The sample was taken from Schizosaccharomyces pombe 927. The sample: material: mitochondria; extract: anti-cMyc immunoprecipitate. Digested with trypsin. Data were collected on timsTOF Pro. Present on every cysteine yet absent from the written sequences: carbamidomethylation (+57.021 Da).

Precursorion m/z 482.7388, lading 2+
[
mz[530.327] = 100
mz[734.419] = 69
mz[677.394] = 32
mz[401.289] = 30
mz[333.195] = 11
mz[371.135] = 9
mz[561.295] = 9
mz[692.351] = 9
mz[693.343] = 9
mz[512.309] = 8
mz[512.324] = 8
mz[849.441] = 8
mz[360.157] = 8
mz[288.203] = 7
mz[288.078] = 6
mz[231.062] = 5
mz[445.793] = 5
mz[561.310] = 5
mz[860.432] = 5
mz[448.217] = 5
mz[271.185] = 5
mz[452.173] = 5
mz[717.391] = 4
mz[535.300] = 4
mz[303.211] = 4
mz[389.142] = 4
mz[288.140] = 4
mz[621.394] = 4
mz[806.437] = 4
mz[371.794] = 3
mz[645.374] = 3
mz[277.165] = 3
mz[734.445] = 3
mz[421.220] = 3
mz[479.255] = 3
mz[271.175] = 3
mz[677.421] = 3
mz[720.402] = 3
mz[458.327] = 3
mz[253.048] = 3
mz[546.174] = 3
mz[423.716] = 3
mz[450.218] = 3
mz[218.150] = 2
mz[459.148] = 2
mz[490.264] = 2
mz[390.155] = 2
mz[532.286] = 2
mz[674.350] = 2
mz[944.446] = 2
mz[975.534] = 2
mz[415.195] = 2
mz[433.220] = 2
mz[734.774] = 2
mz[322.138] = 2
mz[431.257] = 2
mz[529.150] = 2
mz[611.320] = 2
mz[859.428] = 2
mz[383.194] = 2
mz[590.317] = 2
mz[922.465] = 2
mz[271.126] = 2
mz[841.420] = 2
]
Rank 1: DDGFEILR
Match probability: 99%
Alternative assignments: -
Modifications: none
Elemental formula: C42H65N11O15
Error: -3.2 ppm
Matched intensity: 58%
Species: Schizosaccharomyces pombe
Annotation: 288.203 [y2]; 401.289 [y3]; 530.327 [y4]; 677.394 [y5]; 734.419 [y6]; 849.441 [y7]; 231.062 [b2]; 288.078 [b3]; 271.175 [y2-17]; 512.324 [y4-18]; 717.391 [y6-17]; 546.174 [b5-18]